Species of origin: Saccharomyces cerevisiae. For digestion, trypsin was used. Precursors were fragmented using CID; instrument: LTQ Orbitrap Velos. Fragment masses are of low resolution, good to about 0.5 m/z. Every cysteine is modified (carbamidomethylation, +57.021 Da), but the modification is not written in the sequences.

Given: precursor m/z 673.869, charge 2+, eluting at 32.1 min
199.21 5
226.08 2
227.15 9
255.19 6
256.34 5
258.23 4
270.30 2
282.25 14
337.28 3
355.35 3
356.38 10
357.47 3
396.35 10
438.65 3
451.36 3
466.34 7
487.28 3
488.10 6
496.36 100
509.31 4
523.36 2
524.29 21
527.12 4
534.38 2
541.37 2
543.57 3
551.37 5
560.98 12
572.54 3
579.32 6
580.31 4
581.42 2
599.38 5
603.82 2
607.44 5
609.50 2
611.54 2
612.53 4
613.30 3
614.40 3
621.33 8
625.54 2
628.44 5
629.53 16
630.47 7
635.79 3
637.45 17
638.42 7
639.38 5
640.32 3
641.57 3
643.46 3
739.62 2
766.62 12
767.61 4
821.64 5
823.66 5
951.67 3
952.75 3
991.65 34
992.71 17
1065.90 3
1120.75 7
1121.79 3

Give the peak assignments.
* 282.25 = y2
* 396.35 = y3
* 524.29 = y4
* 637.45 = y5
* 766.62 = y6
* 991.65 = y8
* 496.36 = y8^2+
* 1120.75 = y9
* 560.98 = y9^2+
* 227.15 = b2
* 356.38 = b3
* 823.66 = b7
* 951.67 = b8
* 199.21 = a2
* 357.47 = b3 13C
* 638.42 = y5 13C
* 767.61 = y6 13C
* 992.71 = y8 13C
* 1121.79 = y9 13C

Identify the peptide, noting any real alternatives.
LIEPQEIQNPR(+10.01) - 99%

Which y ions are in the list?
y2, y3, y4, y5, y6, y8 and y9.

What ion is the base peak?
Peak at m/z 496.36, assigned y8^2+: the last 8 residues (PQEIQNPR), charge 2+.

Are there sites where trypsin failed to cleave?
Missed sites: 0.